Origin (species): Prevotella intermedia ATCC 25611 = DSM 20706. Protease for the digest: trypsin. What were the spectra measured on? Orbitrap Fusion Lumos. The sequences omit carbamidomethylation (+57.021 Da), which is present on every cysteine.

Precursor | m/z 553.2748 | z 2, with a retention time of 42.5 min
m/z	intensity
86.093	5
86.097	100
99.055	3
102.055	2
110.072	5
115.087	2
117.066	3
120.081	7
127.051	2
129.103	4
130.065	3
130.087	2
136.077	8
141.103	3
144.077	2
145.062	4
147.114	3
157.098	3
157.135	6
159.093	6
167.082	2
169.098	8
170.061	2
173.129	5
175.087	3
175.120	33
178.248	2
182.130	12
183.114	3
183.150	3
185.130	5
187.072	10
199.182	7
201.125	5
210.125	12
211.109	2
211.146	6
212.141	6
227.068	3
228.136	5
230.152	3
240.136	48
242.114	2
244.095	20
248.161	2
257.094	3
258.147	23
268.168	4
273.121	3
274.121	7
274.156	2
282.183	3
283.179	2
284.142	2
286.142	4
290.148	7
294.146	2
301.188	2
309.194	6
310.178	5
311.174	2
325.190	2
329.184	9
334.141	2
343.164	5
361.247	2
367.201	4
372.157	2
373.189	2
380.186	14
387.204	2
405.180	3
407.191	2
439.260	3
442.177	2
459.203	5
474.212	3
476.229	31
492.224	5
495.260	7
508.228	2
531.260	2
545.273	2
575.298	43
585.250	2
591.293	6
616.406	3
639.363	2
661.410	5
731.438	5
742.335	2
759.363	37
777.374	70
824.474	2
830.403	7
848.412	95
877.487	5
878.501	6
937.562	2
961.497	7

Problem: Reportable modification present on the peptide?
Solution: Yes: oxidation on W5.

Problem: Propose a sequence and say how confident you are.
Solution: GSIAW(ox)VWDR [probable]

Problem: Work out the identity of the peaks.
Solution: immonium L/I at 86.10; a2 at 117.07; b2-H2O at 127.05; b2 at 145.06; internal IA-CO at 157.14; immonium W at 159.09; internal SI-CO at 173.13; y1 at 175.12; internal SI-H2O at 183.11; internal IA at 185.13; internal SI at 201.13; a3 at 230.15; b3-H2O at 240.14; b3 at 258.15; y2-NH3 at 273.12; internal AW(ox) at 274.12; y2 at 290.15; a4 at 301.19; b4-H2O at 311.17; b4 at 329.18; internal AW(ox)V at 373.19; y5-H2O²⁺ at 380.19; internal IAW(ox) at 387.20; y3-NH3 at 459.20; y3 at 476.23; b5 at 531.26; y4 at 575.30; y5-H2O at 759.36; y5 at 777.37; y6-H2O at 830.40; y6 at 848.41; y7 at 961.50

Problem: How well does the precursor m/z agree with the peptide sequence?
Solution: The expected m/z is 553.2749, making the error -0.2 ppm.